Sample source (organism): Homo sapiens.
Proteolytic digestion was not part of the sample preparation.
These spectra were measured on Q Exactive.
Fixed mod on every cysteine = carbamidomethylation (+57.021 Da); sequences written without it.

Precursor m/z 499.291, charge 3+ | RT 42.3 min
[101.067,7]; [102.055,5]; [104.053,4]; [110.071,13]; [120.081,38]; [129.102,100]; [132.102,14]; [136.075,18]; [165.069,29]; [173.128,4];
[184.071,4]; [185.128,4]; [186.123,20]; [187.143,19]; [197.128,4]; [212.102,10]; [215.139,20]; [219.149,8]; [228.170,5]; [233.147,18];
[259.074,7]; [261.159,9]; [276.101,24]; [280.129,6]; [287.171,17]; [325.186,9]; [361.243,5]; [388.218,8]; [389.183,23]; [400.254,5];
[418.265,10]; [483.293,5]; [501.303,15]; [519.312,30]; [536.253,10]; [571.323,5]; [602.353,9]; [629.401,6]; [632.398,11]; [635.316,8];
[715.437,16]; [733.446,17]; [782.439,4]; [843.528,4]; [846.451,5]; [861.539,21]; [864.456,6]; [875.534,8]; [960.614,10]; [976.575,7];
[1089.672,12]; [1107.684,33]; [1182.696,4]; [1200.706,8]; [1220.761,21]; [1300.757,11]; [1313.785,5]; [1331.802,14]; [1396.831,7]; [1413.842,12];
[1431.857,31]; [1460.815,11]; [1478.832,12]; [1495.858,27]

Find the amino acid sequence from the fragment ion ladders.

The neutral mass is 1494.851 Da for the 3+ precursor at m/z 499.291.

The y-ion series, read from the C-terminus, with a start of 19.018 (water plus a proton):
y1 132.102: +113.084 = L/I
y2 233.147: +101.045 = T
y3 361.243: +128.096 = K
y4 418.265: +57.022 = G
y5 519.312: +101.047 = T
y6 632.398: +113.086 = L/I
y7 733.446: +101.048 = T
y8 861.539: +128.093 = K
y9 960.614: +99.075 = V
y10 1107.684: +147.070 = F
y11 1220.761: +113.077 = L/I
Last y ion to whole peptide (MH+): 275.10 = a gap (could be M(+15.99) + Q, in either order)

The b-ion series, read from the N-terminus, with a start of 1.007 (one proton):
b2 276.101: +275.094 = a gap (could be M(+15.99) + Q, in either order)
b3 389.183: +113.082 = L/I
b4 536.253: +147.070 = F
b5 635.316: +99.063 = V
b7 864.456: +229.140 = a gap (could be K + T, in either order)

Sequence with mass gaps: <275.094>LFVKTLTGKTL. Mass does not tell L from I, so L stands for either.

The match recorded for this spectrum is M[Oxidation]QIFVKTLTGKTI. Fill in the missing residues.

275.094 Da is M[Oxidation]Q, whose residues add up to 275.094.
Total: 1494.848 Da calculated, 1494.851 Da from the precursor.

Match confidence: 99%
Annotation:
Imm-M 104.05
Imm-F 120.08
y1 132.10
internal-GK 186.12
b2-CH4SO 212.10
y2-H2O 215.14
internal-VK 228.17
y2 233.15
b2-NH3 259.07
internal-IF 261.16
b2 276.10
internal-TGK 287.17
b3-CH4SO 325.19
y3 361.24
internal-TGKT 388.22
b3 389.18
y4-H2O 400.25
y4 418.27
y5-H2O 501.30
y5 519.31
b4 536.25
b5-CH4SO 571.32
y6 632.40
b5 635.32
y7-H2O 715.44
y7 733.45
y8-H2O 843.53
b7-H2O 846.45
y8 861.54
b7 864.46
y9 960.61
y10-H2O 1089.67
y10 1107.68
y11 1220.76
b12-CH4SO 1300.76
y12-NH3 1331.80
precursor 1495.86